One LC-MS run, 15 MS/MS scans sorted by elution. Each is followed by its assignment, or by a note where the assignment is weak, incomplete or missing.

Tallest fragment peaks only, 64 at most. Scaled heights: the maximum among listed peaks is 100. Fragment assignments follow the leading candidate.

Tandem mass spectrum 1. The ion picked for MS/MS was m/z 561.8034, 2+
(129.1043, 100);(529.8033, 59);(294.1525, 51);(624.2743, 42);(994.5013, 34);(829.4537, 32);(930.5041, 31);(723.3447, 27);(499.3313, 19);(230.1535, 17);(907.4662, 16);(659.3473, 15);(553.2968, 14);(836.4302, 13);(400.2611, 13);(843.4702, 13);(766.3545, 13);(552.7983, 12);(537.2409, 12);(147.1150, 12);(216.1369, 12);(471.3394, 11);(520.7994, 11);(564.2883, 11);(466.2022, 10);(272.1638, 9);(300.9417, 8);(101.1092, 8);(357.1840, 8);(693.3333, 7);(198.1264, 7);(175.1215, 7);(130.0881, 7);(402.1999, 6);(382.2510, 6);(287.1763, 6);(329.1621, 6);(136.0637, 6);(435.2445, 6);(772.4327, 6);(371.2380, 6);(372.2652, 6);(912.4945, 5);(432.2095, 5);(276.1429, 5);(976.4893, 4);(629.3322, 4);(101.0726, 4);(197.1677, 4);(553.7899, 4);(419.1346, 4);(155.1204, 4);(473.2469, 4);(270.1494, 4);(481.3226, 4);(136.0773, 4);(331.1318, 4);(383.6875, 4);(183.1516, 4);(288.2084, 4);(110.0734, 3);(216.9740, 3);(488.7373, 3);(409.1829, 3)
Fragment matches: a1 101.1092, y1-H2O 129.1043, y1-NH3 130.0881, y1 147.1150, b2-H2O 198.1264, b2 216.1369, y2-CH4SO 230.1535, b3-NH3 270.1494, int SAL 272.1638, y2-H2O 276.1429, b3 287.1763, y2 294.1525, int SAGD 331.1318, a4 372.2652, b4-H2O 382.2510, b4 400.2611, y3 409.1829, y4 466.2022, a5 471.3394, b5-H2O 481.3226, b5 499.3313, parent-CH4SO++ 529.8033, y5 537.2409, parent-H2O++ 552.7983, parent-H2O++ M+1 553.2968, y6 624.2743, y7-CH4SO 659.3473, y7 723.3447, y8-CH4SO 772.4327, b9 829.4537, y8 836.4302, y9-CH4SO 843.4702, y9 907.4662, b10-CH4SO 912.4945, y10-CH4SO 930.5041, b10 976.4893, y10 994.5013
Candidate sequences:
#1 KSALVSAGDM[Oxidation]K, probability 0.99

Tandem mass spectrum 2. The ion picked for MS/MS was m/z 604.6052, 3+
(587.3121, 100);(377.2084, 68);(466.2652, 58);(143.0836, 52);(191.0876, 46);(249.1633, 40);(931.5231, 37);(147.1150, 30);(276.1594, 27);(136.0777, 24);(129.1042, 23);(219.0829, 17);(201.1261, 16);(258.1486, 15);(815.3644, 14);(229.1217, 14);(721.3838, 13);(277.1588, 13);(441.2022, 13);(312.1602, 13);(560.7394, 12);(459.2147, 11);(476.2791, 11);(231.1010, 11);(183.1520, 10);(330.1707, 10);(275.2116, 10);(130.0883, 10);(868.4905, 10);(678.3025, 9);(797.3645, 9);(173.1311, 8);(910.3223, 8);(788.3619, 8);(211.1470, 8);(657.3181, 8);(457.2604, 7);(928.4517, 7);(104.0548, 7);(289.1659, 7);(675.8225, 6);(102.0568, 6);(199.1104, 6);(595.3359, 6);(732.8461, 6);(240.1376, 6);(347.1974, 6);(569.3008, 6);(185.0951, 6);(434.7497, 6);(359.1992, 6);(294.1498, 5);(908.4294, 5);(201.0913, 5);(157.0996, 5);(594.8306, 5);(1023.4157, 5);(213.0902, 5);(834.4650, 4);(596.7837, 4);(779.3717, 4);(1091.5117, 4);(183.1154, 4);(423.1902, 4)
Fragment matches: Imm-E 102.0568, Imm-M 104.0548, y1-H2O 129.1042, y1-NH3 130.0883, Imm-Y 136.0777, y1 147.1150, a2 191.0876, b2 219.0829, y2-H2O 258.1486, y2 276.1594, y3-NH3 330.1707, y3 347.1974, int GTTY 423.1902, y10++ 596.7837, y12++ 675.8225, y6 678.3025, y13++ 732.8461, y14-H2O++ 788.3619, y14++ 797.3645, y7 815.3644, y8 928.4517, y9 1091.5117
Candidate sequences:
#1 SMENGTTYLHTDDAEK, probability 0.99

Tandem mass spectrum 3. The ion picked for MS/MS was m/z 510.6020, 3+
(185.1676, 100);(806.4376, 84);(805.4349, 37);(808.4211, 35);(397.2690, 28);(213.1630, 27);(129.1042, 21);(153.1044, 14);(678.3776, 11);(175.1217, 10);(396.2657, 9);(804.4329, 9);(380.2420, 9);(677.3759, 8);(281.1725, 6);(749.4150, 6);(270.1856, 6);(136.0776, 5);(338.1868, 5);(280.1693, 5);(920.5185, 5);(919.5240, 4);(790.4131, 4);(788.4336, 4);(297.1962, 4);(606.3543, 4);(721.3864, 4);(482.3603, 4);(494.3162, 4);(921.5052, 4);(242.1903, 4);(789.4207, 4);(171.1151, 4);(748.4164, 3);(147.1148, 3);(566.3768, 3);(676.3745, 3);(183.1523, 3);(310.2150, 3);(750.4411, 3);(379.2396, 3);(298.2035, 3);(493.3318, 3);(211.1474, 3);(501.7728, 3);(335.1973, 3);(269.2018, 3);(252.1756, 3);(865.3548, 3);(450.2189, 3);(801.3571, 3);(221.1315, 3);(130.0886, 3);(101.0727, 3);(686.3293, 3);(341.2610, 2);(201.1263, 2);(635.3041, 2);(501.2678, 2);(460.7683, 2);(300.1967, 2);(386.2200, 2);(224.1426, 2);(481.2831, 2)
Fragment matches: Imm-Q 101.0727, y1 175.1217, b4-NH3++ 211.1474, b2 242.1903, b3 341.2610, y3-CH4SO 386.2200, y3 450.2189, b6 566.3768, y5 635.3041, y6-CH4SO 686.3293, y7-CH4SO 801.3571, y7 865.3548
Candidate sequences:
#1 LKVPAGVDDGQQM[Oxidation]R, probability 0.90

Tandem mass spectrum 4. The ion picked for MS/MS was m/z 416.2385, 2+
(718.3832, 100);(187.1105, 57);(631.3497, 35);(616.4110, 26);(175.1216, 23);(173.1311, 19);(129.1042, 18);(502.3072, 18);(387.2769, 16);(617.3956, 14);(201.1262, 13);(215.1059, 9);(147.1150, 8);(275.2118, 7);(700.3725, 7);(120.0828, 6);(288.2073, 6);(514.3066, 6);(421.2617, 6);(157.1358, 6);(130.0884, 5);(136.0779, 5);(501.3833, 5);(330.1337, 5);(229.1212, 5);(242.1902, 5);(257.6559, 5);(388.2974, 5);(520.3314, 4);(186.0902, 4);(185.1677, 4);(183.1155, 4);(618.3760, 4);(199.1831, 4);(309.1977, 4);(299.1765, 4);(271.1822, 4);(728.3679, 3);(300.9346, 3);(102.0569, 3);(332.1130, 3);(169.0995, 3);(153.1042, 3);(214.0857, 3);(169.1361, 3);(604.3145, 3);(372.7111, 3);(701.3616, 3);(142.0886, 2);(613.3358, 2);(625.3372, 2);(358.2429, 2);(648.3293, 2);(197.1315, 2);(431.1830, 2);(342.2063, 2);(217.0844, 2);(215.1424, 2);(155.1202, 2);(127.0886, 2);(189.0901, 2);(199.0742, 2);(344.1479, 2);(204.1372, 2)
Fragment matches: Imm-E 102.0569, a2 173.1311, y1 175.1216, b2-H2O 183.1155, int DV-CO 187.1105, int SE-CO 189.0901, int SE-H2O 199.0742, b2 201.1262, int DV 215.1059, int SE 217.0844, y2-NH3 271.1822, y2 288.2073, int SED 332.1130, int EDV 344.1479, y3 387.2769, int SEDV 431.1830, y4 502.3072, y5-H2O 613.3358, y5 631.3497, y6-H2O 700.3725, y6-NH3 701.3616, y6 718.3832
Candidate sequences:
#1 ISEDVIR, probability 0.99

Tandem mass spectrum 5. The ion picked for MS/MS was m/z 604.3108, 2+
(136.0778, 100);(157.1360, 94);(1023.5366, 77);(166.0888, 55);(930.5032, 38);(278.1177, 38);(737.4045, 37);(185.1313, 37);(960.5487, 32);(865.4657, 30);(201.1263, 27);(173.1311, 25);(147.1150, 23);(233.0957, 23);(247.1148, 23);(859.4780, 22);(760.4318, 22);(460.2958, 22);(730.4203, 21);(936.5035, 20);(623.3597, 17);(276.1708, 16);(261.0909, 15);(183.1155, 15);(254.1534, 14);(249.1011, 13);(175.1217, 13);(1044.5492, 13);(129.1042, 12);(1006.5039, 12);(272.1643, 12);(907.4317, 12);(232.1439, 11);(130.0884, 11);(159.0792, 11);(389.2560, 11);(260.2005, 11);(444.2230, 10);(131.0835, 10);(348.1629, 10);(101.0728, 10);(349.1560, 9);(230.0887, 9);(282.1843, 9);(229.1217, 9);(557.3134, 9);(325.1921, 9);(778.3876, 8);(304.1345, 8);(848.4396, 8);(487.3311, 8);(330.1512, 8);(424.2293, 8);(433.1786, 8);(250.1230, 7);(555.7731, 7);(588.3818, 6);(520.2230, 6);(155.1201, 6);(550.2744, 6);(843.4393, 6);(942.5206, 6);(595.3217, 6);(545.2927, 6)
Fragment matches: Imm-Q 101.0728, y1 175.1217, y2 232.1439, b2 249.1011, y4 444.2230, b5-H2O 520.2230, y5 557.3134
Candidate sequences:
#1 [Gln->pyro-Glu]-QHSTTILPDGR, probability 0.65
#2 VTVEEVNAAM[Oxidation]K at M+1, probability 0.15
Another sequence also explains some of the peaks.
Further peaks fit a co-eluting peptide: VM[Oxidation]TVGDTQLVK, 2+, precursor 603.83. Ions: y1 147.1150, b2 247.1148, b3 348.1629, y4 487.3311, y5 588.3818, y7 760.4318, y9 960.5487

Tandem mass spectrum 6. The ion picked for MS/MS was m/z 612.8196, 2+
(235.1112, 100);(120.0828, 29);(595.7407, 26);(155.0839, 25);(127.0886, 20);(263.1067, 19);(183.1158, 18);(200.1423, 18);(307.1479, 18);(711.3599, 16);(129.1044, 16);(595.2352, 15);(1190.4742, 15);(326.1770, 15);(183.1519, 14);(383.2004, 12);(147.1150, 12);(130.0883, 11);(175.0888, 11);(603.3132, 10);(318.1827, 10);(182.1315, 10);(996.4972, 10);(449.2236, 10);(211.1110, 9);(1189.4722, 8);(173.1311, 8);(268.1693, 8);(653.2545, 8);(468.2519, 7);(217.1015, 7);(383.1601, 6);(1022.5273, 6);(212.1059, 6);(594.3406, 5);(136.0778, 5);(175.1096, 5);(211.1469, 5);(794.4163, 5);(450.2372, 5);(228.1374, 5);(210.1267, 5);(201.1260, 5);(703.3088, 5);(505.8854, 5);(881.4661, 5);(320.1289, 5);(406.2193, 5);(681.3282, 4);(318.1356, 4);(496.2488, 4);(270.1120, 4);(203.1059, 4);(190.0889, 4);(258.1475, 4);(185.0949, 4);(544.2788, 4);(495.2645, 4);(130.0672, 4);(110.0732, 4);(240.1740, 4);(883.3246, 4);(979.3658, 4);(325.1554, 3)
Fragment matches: y1-H2O 129.1044, y1-NH3 130.0883, Imm-Y 136.0778, y1 147.1150, a2 175.1096, b2-H2O 185.0949, b2 203.1059, y2-H2O 258.1475, b3 318.1356, y5 681.3282, y6 794.4163, y8 1022.5273
Candidate sequences:
#1 TTDLLNQYEK, probability 0.90
#2 QVDGIVYMGNK at M+1, probability 0.05
Another sequence also explains some of the peaks.
Further peaks fit a co-eluting peptide: DFGPLDPNC[Carbamidomethyl]DC[Carbamidomethyl]HVC[Carbamidomethyl]K, 3+, precursor 611.93. Ions: b2 263.1067, y2 307.1479, b3 320.1289, y3 406.2193, y5 703.3088, y9 1189.4722

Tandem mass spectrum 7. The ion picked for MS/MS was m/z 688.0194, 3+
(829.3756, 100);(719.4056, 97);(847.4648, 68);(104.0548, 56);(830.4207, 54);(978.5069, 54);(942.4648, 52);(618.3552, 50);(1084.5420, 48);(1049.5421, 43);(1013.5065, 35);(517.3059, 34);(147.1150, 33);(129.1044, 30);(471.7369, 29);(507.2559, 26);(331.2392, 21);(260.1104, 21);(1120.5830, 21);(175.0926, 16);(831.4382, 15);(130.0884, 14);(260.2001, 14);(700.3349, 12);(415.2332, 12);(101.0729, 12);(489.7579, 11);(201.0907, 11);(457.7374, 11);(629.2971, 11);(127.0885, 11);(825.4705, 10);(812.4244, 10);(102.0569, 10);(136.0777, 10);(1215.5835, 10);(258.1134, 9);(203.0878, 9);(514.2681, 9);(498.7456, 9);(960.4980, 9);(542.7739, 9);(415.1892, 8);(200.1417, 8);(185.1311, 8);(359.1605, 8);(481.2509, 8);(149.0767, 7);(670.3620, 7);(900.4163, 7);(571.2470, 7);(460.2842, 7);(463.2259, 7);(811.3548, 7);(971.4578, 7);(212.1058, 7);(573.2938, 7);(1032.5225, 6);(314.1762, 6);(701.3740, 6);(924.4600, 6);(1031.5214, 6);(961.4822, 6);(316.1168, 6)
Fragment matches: Imm-Q 101.0729, Imm-E 102.0569, Imm-M 104.0548, y1-H2O 129.1044, y1-NH3 130.0884, y1 147.1150, int AM-CO 175.0926, int IA 185.1311, b2 200.1417, int AE 201.0907, int AM 203.0878, int ADA 258.1134, int MQ 260.1104, y2 260.2001, int AEI 314.1762, int DAE 316.1168, y3 331.2392, int TGEA 359.1605, b8++ 415.1892, y8-H2O++ 415.2332, y4 460.2842, b9-NH3++ 463.2259, b9++ 471.7369, y9++ 489.7579, b10-NH3++ 498.7456, b10++ 507.2559, b5 514.2681, y5 517.3059, b11++ 542.7739, y6 618.3552, b6 629.2971, b7 700.3349, y7 719.4056, b8 829.3756, y8 847.4648, b9-H2O 924.4600, b9 942.4648, y9-H2O 960.4980, y9-NH3 961.4822, y9 978.5069, b10 1013.5065, parent++ 1031.5214, y10-NH3 1032.5225, y10 1049.5421, b11 1084.5420, y11 1120.5830, b12 1215.5835
Candidate sequences:
#1 AKENADAEIAAMQTTGEAIK, probability 0.99

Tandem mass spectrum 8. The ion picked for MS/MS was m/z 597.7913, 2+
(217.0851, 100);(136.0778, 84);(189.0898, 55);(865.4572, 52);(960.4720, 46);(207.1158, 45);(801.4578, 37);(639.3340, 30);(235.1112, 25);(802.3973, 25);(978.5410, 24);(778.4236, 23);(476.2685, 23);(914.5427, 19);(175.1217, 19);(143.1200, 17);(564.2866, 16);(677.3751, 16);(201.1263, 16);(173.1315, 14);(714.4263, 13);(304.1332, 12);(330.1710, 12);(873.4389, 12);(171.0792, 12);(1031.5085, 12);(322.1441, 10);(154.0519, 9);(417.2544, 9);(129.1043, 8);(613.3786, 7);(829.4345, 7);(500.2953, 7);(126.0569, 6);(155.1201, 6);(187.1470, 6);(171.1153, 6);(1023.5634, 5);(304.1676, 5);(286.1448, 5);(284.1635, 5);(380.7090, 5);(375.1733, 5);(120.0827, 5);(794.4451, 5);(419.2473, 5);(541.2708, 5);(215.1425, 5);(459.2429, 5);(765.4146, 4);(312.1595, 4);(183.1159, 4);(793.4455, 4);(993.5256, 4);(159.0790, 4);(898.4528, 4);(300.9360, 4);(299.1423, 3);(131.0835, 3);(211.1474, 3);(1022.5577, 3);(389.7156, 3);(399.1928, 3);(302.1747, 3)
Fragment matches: Imm-F 120.0827, Imm-Y 136.0778, y1 175.1217, a2 207.1158, b2 235.1112, b3-H2O 304.1332, b3 322.1441, b4-H2O 375.1733, y3 419.2473, y4-NH3 459.2429, y4 476.2685, y5 639.3340, y6 802.3973, y7 873.4389, y8 960.4720, y9 1031.5085
Candidate sequences:
#1 YASAYYGPFR, probability 0.99
Further peaks fit a co-eluting peptide: SELSTLM[Oxidation]IER, 2+, precursor 597.82. Ions: b2 217.0851, y2 304.1676, b3 330.1710, y3 417.2544, y4 564.2866, y5 677.3751, y6 778.4236, y7 865.4572, y8 978.5410

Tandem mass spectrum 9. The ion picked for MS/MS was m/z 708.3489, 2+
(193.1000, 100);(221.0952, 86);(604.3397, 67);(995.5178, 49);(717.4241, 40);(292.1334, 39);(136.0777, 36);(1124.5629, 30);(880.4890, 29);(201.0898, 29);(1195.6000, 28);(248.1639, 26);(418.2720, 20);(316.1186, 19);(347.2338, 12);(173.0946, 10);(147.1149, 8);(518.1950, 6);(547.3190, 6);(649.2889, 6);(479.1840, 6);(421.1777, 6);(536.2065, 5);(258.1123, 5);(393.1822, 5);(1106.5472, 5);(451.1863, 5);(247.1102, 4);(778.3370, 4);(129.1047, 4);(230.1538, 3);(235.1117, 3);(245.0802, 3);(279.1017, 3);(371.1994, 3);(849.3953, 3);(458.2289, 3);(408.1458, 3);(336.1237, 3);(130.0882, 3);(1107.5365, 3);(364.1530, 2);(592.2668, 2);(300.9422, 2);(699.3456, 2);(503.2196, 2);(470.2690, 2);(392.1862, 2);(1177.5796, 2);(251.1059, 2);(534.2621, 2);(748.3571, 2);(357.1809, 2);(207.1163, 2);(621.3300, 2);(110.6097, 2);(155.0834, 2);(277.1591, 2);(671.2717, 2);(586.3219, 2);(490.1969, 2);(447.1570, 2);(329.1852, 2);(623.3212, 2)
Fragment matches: y1-H2O 129.1047, y1-NH3 130.0882, Imm-Y 136.0777, y1 147.1149, int AE-CO 173.0946, a2 193.1000, int AE 201.0898, int YA-CO 207.1163, b2 221.0952, y2-H2O 230.1538, int YA 235.1117, int ED 245.0802, y2 248.1639, int DY-CO 251.1059, int GEA 258.1123, int YL 277.1591, int DY 279.1017, b3 292.1334, int AED 316.1186, y3 347.2338, int GEAV 357.1809, int YAE 364.1530, int LGEA 371.1994, int DYL 392.1862, a4 393.1822, int EDY 408.1458, y4 418.2720, b4 421.1777, int YAED 479.1840, b5-H2O 518.1950, b5 536.2065, y5 547.3190, y6-H2O 586.3219, y6 604.3397, parent-H2O++ 699.3456, y7 717.4241, y8 880.4890, y9 995.5178, y10-H2O 1106.5472, y10-NH3 1107.5365, y10 1124.5629, y11-H2O 1177.5796, y11 1195.6000
Candidate sequences:
#1 GYAEDYLGEAVTK, probability 0.99

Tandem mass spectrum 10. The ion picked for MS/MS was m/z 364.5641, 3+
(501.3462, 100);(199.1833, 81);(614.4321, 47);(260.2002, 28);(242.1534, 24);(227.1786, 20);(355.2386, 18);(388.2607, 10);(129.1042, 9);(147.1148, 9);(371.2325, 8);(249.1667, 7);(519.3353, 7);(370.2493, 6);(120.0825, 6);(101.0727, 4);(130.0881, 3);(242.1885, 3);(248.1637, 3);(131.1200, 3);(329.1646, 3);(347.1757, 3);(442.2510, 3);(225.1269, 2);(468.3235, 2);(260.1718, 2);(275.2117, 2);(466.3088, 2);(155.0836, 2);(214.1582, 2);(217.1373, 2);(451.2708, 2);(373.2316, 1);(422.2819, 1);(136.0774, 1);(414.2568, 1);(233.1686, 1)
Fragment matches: a1 101.0727, Imm-F 120.0825, y1-H2O 129.1042, y1-NH3 130.0881, y1 147.1148, y4++ 260.1718, y2 275.2117, b3-H2O 329.1646, b3 347.1757, y3 422.2819, b4-H2O 442.2510, y4 519.3353
Candidate sequences:
#1 QAFLLPFKK, probability 0.90

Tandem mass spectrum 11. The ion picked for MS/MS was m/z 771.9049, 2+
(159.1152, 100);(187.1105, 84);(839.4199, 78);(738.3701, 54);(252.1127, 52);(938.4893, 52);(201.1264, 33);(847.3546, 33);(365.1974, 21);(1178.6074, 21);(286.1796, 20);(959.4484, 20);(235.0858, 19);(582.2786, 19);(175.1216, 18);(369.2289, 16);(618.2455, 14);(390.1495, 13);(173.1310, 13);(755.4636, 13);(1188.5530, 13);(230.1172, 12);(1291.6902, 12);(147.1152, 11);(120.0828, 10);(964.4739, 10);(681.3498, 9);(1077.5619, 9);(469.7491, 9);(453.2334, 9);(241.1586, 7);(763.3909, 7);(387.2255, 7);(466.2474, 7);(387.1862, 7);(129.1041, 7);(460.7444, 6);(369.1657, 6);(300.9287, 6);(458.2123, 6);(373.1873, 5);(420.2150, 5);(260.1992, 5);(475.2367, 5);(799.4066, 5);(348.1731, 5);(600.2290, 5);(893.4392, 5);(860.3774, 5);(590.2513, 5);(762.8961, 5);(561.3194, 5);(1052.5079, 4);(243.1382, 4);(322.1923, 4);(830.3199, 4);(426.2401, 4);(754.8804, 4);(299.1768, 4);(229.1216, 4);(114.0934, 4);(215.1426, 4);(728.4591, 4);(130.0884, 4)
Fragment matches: y1-H2O 129.1041, y1-NH3 130.0884, y1 147.1152, b2-NH3 235.0858, b2 252.1127, y2 260.1992, int TLA 286.1796, b3-NH3 348.1731, b3 365.1974, b4 466.2474, b5-H2O 561.3194, parent-H2O++ 762.8961, parent-NH3++ 763.3909, y7 893.4392, y8 964.4739, y9 1077.5619, y10 1178.6074, y11 1291.6902
Candidate sequences:
#1 NHLTLAQMQDMIK, probability 0.99

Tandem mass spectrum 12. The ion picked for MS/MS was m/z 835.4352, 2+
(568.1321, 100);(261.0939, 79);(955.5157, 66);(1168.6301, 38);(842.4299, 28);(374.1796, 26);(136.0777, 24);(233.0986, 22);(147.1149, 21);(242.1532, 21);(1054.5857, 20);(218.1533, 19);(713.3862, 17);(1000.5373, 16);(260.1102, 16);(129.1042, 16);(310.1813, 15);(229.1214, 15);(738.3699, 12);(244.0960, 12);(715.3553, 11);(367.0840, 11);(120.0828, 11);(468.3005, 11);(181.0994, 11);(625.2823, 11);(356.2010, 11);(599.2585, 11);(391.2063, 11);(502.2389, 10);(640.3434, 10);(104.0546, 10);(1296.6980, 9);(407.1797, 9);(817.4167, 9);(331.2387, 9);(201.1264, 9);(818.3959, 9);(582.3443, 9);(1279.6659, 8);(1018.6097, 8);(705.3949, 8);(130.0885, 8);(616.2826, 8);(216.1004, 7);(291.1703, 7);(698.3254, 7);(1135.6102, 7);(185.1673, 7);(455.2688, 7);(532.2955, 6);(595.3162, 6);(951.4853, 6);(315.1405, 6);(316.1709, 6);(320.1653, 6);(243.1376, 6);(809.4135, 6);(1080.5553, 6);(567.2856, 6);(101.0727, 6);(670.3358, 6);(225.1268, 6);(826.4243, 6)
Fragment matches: Imm-Q 101.0727, Imm-M 104.0546, y1-H2O 129.1042, y1-NH3 130.0885, y1 147.1149, y2-NH3 201.1264, y2 218.1533, int EL-H2O 225.1268, a2 233.0986, int LQ 242.1532, int EL 243.1376, b2 261.0939, y3 331.2387, b3 374.1796, int LQNV 455.2688, y4 468.3005, b4 502.2389, y5 582.3443, b5-NH3 599.2585, b5 616.2826, b6-NH3 698.3254, y12++ 705.3949, y6 713.3862, b6 715.3553, parent-H2O++ 826.4243, y7 842.4299, y8 955.5157, y9 1054.5857, y10 1168.6301, y11-NH3 1279.6659, y11 1296.6980
Candidate sequences:
#1 MELQNVLEMNHIAK, probability 0.99

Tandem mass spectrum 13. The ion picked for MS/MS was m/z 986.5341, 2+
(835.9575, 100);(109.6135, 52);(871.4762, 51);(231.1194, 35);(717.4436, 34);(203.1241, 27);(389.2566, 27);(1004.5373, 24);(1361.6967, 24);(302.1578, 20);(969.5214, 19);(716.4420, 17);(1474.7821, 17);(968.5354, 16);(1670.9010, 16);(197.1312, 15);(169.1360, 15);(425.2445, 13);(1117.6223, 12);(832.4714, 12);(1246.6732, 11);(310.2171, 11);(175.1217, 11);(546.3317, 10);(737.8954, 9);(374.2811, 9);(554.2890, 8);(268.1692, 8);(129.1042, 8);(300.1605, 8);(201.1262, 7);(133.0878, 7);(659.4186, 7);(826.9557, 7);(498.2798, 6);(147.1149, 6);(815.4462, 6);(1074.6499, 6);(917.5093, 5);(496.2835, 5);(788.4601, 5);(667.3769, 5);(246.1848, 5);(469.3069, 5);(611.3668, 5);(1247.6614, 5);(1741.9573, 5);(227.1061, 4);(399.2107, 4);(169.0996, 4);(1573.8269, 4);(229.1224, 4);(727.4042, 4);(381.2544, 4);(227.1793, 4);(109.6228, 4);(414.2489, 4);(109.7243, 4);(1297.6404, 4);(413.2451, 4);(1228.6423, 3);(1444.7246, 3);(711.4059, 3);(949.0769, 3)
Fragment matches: y1-H2O 129.1042, y1 147.1149, int AP 169.0996, int PV-CO 169.1360, int PV 197.1312, int IS 201.1262, a2 203.1241, int LD 229.1224, b2 231.1194, y2 246.1848, int VAP 268.1692, int ELG 300.1605, b3 302.1578, int PVL 310.2171, y3 374.2811, int APVL 381.2544, b4 399.2107, int PVLD 425.2445, b5 498.2798, y5 546.3317, int PVLDE 554.2890, b6 611.3668, y6 659.4186, int PVLDEI 667.3769, y13++ 737.8954, y7 788.4601, y15-H2O++ 826.9557, y15++ 835.9575, y16++ 871.4762, y8 917.5093, y9 1004.5373, y10 1117.6223, y11 1246.6732, y12 1361.6967, y13 1474.7821, y15 1670.9010, y16 1741.9573
Candidate sequences:
#1 MVAPVLDEISEELGDKVK, probability 0.99

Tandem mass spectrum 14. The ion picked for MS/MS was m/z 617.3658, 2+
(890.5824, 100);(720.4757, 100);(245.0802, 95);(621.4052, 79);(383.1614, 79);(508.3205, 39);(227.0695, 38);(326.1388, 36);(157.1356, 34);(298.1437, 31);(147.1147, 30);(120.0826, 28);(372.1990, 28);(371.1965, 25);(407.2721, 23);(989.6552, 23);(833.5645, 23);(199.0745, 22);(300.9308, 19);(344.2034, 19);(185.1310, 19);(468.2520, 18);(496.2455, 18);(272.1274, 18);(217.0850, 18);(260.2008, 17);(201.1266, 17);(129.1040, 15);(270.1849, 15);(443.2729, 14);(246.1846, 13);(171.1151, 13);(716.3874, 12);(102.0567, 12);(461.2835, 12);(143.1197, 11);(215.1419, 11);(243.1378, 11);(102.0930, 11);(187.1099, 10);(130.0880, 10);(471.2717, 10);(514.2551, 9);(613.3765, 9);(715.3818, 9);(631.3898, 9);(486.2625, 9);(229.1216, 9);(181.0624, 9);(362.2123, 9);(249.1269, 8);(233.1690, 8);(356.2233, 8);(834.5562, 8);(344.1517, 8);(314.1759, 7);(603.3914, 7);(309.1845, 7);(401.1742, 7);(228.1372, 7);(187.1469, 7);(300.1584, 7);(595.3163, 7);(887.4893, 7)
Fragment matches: a1 102.0567, Imm-F 120.0826, y1-H2O 129.1040, y1-NH3 130.0880, int GL-CO 143.1197, y1 147.1147, int GL 171.1151, int LT-CO 187.1469, int LT 215.1419, a2 217.0850, b2-H2O 227.0695, b2 245.0802, int TF 249.1269, y2 260.2008, int VGL 270.1849, int DVG 272.1274, b3-H2O 326.1388, b3 344.1517, int LTF-H2O 344.2034, int LTF 362.2123, b4-H2O 383.1614, b4 401.1742, y3 407.2721, int VLTF 461.2835, a5 486.2625, b5-H2O 496.2455, y4 508.3205, b5 514.2551, b6-H2O 595.3163, y5-H2O 603.3914, y5 621.4052, y6 720.4757, y7 833.5645, y8 890.5824, y9 989.6552
Candidate sequences:
#1 EDVGLVLTFIK, probability 0.99

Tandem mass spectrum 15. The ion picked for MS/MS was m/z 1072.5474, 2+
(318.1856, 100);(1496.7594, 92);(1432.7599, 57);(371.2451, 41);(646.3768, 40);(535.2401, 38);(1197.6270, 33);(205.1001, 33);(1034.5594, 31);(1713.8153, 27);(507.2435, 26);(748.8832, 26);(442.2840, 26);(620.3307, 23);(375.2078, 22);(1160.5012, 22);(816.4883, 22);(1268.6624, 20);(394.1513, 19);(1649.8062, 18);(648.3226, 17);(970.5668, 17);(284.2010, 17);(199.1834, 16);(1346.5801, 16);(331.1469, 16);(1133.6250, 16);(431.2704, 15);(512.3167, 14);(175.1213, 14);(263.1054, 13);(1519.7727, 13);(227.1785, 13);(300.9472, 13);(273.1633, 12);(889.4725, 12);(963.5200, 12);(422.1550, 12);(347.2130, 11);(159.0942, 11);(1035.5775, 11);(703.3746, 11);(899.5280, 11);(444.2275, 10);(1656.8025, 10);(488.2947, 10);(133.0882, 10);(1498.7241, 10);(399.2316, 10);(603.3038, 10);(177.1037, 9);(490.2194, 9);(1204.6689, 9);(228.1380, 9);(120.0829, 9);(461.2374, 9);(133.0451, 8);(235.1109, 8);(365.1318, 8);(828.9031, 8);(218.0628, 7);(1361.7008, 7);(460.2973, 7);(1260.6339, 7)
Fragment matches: Imm-F 120.0829, Imm-C(cam) 133.0451, y1 175.1213, a2 177.1037, int II-CO 199.1834, b2 205.1001, int GC[Carbamidomethyl] 218.0628, int II 227.1785, int GIG 228.1380, int AY 235.1109, int IIG 284.2010, b3 318.1856, int IGC[Carbamidomethyl] 331.1469, y3 371.2451, int GIGF 375.2078, b4 431.2704, y4 442.2840, a5 460.2973, b5 488.2947, a6 620.3307, y6 646.3768, b6 648.3226, y14++ 748.8832, y8 816.4883, y15++ 828.9031, y9-CH4SO 899.5280, y9 963.5200, y10-CH4SO 970.5668, y10 1034.5594, y11-CH4SO 1133.6250, y11 1197.6270, y12-CH4SO 1204.6689, y12 1268.6624, y14-CH4SO 1432.7599, y14 1496.7594, y16-CH4SO 1649.8062, y15 1656.8025, y16 1713.8153
Candidate sequences:
#1 GFIIGC[Carbamidomethyl]PMAYAM[Oxidation]GIGFAPVR, probability 0.99

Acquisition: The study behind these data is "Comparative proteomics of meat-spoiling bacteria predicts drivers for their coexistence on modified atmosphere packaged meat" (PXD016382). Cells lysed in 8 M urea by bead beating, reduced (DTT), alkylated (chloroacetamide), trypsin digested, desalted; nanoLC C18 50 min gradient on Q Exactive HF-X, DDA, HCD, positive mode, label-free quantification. Experimental condition: material: bacterial cells; medium: meat simulation medium; time: exponential growth phase. The digesting enzyme was trypsin. Acquisition details: instrument Q Exactive HF-X, fragmentation HCD.